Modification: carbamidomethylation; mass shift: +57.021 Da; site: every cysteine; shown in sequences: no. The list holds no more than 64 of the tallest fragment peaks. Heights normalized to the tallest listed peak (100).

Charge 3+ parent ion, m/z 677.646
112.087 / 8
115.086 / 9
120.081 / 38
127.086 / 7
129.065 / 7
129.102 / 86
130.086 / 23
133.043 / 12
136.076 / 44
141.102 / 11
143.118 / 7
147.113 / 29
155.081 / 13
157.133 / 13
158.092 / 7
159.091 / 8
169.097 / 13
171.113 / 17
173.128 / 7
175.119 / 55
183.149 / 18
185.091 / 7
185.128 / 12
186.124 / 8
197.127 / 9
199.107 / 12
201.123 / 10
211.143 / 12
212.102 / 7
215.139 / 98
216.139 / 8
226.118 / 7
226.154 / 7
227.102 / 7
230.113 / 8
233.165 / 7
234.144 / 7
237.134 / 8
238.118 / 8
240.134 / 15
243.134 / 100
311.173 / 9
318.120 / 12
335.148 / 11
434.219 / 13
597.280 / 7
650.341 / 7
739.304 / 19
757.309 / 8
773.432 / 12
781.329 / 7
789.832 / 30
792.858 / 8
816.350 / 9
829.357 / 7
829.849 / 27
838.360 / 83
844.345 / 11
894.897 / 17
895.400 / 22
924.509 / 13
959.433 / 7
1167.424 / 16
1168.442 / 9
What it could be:
1. LEIPTGPRCYSCYVCR | 99%
Modifications: only the fixed ones
Cleavages seen: 12 of 15
Measured neutral mass: 2029.916 Da
Residues the ladder does not order: G6-R8, C9-Y10
Annotation:
112.087 / 8 imm(R-NH3)
115.086 / 9 none
120.081 / 38 none
127.086 / 7 internal GP-CO
129.065 / 7 none
129.102 / 86 none
130.086 / 23 none
133.043 / 12 imm(C(cam))
136.076 / 44 imm(Y)
141.102 / 11 none
143.118 / 7 none
147.113 / 29 none
155.081 / 13 internal GP
157.133 / 13 none
158.092 / 7 y(1)-NH3
159.091 / 8 none
169.097 / 13 none
171.113 / 17 internal PT-CO
173.128 / 7 none
175.119 / 55 y(1)
183.149 / 18 internal IP-CO
185.091 / 7 none
185.128 / 12 none
186.124 / 8 none
197.127 / 9 none
199.107 / 12 internal PT
201.123 / 10 none
211.143 / 12 internal IP
212.102 / 7 none
215.139 / 98 a(2)
216.139 / 8 none
226.118 / 7 none
226.154 / 7 none
227.102 / 7 none
230.113 / 8 none
233.165 / 7 none
234.144 / 7 none
237.134 / 8 none
238.118 / 8 none
240.134 / 15 none
243.134 / 100 b(2)
311.173 / 9 none
318.120 / 12 y(2)-NH3
335.148 / 11 y(2)
434.219 / 13 y(3)
597.280 / 7 y(4)
650.341 / 7 none
739.304 / 19 y(11)(2+)
757.309 / 8 y(5)
773.432 / 12 none
781.329 / 7 y(12)-NH3(2+)
789.832 / 30 y(12)(2+)
792.858 / 8 none
816.350 / 9 none
829.357 / 7 y(13)-H2O(2+)
829.849 / 27 y(13)-NH3(2+)
838.360 / 83 y(13)(2+)
844.345 / 11 y(6)
894.897 / 17 y(14)(2+)
895.400 / 22 y(14)(2+) isotope
924.509 / 13 none
959.433 / 7 y(15)(2+)
1167.424 / 16 y(8)
1168.442 / 9 none

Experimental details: Experimental condition: run type: standard. Fragmentation: HCD. The sample consists of synthetic peptides.